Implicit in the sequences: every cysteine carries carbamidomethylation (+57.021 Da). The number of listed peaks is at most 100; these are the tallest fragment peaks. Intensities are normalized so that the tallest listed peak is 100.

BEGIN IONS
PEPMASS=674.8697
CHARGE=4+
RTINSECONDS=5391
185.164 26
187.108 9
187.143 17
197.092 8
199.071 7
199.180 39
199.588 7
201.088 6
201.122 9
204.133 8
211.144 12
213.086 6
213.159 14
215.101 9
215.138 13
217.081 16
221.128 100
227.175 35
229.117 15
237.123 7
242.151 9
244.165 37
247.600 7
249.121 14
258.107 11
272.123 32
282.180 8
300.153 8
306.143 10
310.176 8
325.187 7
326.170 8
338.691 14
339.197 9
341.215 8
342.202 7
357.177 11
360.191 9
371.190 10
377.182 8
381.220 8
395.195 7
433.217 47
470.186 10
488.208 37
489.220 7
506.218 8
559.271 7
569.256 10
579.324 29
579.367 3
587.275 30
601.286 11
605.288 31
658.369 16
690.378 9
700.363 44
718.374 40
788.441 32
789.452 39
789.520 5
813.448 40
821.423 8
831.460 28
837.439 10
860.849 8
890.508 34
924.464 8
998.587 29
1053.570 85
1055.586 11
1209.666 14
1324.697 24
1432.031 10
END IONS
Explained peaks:
- y_2, 244.165
- y_3, 381.220
- y_5, 579.324
- y_6++, 338.691
- y_7, 789.452
- y_8, 890.508
- y_9, 1053.570
- y_11, 1209.666
- y_12, 1324.697
- b_2, 249.121
- b_3, 306.143
- b_4, 377.182
- b_5, 506.218
- b_6, 605.288
- b_7, 718.374
- b_8, 831.460
- y_6-H2O, 658.369
- b_5-H2O, 488.208
- b_6-H2O, 587.275
- b_7-H2O, 700.363
- b_8-H2O, 813.448
- a_2, 221.128
- a_7, 690.378
- internal VL-CO, 185.164
- internal DV-CO, 187.108
- internal LT-CO, 187.143
- internal TD-H2O, 199.071
- internal LL-CO, 199.180
- internal AE, 201.088
- internal EV-CO, 201.122
- internal LP, 211.144
- internal VL, 213.159
- internal DV, 215.101
- internal LT, 215.138
- internal TD, 217.081
- internal LL, 227.175
- internal EV, 229.117
- internal GAE, 258.107
- internal VDG, 272.123
- internal AEV, 300.153
- internal EVL, 342.202
- internal GAEV, 357.177
- internal VDGV, 371.190
- internal PPTH, 433.217
Proposed sequence: TFGAEVLLLLTDVDGVYTLPPTHPK [0.99]
Formula: C126H198N28O37
Calculated monoisotopic mass: 2695.4473 Da
Backbone bonds with an ion: 16 of 24
Protein: Aspartate/glutamate/uridylate kinase domain-containing protein (PTTT1_LOCUS31644, A0A8J9S9K7)
Protein positions: 93-117
Species: Phaeodactylum tricornutum
Precursor neutral mass: 2695.450 Da

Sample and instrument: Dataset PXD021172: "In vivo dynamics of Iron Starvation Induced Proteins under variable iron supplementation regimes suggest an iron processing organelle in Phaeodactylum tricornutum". Sample species: Phaeodactylum tricornutum. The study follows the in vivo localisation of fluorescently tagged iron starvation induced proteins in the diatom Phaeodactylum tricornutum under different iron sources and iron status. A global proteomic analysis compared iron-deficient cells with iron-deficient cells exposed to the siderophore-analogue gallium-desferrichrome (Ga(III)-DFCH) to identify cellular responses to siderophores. Sample details: material: cells. Digestion: trypsin. Source instrument: Q Exactive Plus.